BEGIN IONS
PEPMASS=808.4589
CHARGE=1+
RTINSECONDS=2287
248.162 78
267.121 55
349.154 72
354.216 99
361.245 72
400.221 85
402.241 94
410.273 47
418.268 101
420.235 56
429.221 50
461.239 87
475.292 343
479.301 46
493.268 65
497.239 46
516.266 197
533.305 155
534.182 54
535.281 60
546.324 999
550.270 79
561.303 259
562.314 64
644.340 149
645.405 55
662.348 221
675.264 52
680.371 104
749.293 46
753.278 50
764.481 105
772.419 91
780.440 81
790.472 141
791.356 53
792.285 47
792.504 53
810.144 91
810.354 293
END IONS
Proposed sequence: YVAGGLTK
Reliability: 0.99
Other possibilities: none
Modifications: none | Elemental formula: C37H61N9O11 | Calculated monoisotopic mass: 807.4491 Da | Mass error: +3.2 ppm | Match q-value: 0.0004 | From protein: Kelch-like protein 24 (KLHL24, Q6TFL4) | Species: Homo sapiens | Stretches of unproven order: none
What each peak is:
546.324,y6
475.292,y5
561.303,b6
662.348,b7
533.305,a6
644.340,b7-H2O
418.268,y4
248.162,y2
361.245,y3
562.314,b6 M+1
645.405,y7

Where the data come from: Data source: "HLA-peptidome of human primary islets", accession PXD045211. Organism(s): Homo sapiens. The sample: material: pancreatic islets; clinical group: non-diabetic donor; treatment: none (untreated); extract: HLA class I-bound peptides (W6/32 immunoprecipitation). Digestion enzyme: none used. The data come from timsTOF SCP.